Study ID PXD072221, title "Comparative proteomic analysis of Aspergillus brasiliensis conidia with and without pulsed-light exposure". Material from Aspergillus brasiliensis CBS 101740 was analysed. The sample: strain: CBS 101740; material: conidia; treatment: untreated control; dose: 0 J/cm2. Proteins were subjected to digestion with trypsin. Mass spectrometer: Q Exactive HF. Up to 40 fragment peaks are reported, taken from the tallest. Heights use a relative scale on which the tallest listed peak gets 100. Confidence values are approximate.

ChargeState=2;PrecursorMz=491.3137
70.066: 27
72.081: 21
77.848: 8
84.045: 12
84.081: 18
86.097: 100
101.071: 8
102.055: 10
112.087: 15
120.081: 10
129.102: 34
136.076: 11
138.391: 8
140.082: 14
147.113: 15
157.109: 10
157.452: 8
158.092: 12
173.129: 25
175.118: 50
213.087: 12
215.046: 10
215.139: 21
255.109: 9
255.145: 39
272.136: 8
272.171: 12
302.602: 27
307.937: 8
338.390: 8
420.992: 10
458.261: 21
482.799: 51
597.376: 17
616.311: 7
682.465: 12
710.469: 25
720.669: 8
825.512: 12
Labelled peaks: 70.066 [imm(P)], 72.081 [imm(V)], 86.097 [imm(L/I)], 112.087 [imm(R-NH3)], 157.109 [y1-H2O], 158.092 [y1-NH3], 175.118 [y1], 255.109 [b2-NH3], 255.145 [y2-NH3], 272.136 [b2], 272.171 [y2], 482.799 [precursor-NH3(2+)], 597.376 [b5], 682.465 [a6], 710.469 [b6], 825.512 [y7]
Candidate: RDVILLPR
Assignment confidence: firm
Theoretical neutral mass: 980.6131 Da | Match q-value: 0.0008 | From protein: Multicopper oxidase (ASPBRDRAFT_197903, A0A1L9UEW8) | Organism: Aspergillus brasiliensis | Precursor neutral mass: 980.613 Da